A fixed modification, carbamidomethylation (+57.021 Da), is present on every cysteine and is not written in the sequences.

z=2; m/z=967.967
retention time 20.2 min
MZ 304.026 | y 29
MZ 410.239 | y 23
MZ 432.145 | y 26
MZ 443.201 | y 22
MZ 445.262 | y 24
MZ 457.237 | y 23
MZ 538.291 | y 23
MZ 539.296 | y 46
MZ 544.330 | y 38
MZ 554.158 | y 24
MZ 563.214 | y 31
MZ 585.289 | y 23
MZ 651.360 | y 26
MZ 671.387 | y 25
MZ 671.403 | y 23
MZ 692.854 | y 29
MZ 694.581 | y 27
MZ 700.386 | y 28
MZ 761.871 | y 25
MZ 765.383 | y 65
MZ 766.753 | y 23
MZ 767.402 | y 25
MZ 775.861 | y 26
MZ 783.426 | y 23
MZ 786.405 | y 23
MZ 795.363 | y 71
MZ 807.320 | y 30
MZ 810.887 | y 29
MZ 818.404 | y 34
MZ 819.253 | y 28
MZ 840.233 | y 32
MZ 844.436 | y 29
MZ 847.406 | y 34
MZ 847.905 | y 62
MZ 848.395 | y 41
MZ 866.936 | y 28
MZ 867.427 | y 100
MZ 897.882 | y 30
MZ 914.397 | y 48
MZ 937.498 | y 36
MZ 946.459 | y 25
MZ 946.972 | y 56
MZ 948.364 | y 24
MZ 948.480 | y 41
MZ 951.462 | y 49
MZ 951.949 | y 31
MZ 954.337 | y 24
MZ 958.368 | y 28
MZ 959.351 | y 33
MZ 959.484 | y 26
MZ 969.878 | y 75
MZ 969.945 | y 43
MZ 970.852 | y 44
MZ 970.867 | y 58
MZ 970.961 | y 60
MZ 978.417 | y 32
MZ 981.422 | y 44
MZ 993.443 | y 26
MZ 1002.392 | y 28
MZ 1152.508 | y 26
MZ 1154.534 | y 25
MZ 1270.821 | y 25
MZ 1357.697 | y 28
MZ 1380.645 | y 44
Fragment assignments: 457.237 [b4] | 538.291 [b5-H2O] | 783.426 [b7] | 795.363 [y6] | 847.406 [y14++] | 847.905 [y14++ iso1] | 937.498 [b8-NH3] | 981.422 [y8]
Best hit: IQQSVLNK[Carbamyl]GESQYNQR
Probability: 40%
Alternatives: anything else (60%)
Measured neutral mass: 1933.919 Da

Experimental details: Experimental condition: organism: Macaca fascicularis; material: sperm. The protein sample was treated with trypsin for digestion. The data come from timsTOF Pro.